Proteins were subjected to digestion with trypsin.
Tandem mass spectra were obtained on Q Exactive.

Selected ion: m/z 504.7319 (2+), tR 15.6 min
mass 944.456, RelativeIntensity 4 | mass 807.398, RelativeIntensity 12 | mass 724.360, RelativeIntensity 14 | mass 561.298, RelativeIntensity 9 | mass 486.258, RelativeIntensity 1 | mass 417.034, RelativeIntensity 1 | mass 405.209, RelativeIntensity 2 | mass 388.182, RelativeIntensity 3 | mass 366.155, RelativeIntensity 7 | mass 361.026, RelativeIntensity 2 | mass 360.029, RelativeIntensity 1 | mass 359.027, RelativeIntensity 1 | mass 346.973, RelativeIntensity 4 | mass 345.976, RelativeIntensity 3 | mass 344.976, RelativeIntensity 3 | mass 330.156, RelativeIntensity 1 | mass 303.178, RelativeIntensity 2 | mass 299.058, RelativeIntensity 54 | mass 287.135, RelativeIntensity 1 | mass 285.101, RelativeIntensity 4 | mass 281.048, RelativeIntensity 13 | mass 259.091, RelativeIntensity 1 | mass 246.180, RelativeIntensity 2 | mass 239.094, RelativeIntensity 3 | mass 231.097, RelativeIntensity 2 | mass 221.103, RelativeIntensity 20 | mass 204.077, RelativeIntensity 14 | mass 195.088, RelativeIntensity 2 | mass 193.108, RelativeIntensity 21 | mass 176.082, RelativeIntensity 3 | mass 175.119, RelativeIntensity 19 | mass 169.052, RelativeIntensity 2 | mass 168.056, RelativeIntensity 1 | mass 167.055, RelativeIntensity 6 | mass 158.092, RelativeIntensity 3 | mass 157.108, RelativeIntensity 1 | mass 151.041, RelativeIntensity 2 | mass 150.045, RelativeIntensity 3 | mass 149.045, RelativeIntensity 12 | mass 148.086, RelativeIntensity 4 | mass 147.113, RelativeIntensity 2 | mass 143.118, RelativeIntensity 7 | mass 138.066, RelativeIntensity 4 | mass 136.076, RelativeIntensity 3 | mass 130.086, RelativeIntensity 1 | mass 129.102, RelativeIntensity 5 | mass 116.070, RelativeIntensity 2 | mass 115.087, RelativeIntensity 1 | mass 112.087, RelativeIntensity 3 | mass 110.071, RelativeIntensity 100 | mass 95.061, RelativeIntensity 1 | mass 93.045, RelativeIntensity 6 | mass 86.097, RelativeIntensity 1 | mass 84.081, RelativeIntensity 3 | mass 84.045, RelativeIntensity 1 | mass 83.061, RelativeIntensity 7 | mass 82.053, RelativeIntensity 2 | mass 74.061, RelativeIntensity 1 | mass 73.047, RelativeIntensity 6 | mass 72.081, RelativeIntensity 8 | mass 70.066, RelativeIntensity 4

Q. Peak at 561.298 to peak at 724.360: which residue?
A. Delta = 163.062; match: tyrosine (Y) (residue mass 163.063).

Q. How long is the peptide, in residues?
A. Length: 8 residues.

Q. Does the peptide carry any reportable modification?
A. Yes, modified as follows: oxidation on M2.

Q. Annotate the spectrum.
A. 175.12 is y1, 405.21 is y3, 561.30 is y5, 724.36 is y6, 285.10 is b2, 157.11 is y1-H2O, 158.09 is y1-NH3, 287.14 is y2-NH3, 388.18 is y3-NH3, 807.40 is y7-CH4SO, 221.10 is b2-CH4SO, 72.08 is Imm-V, 74.06 is Imm-T, 84.05 is Imm-E-H2O, 110.07 is Imm-H, 112.09 is Imm-R-NH3, 136.08 is Imm-Y

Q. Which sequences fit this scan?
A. HM[Oxidation]YGVTER
Confidence: 0.99

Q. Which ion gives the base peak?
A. Ion: Imm-H. m/z: 110.071. Corresponds to the immonium ion of histidine.

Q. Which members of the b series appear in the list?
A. b2.

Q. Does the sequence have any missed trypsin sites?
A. The peptide contains none.

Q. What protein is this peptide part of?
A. Small ribosomal subunit protein uS4 (rpsD, A0A0B6A8F5), residues 59 to 66.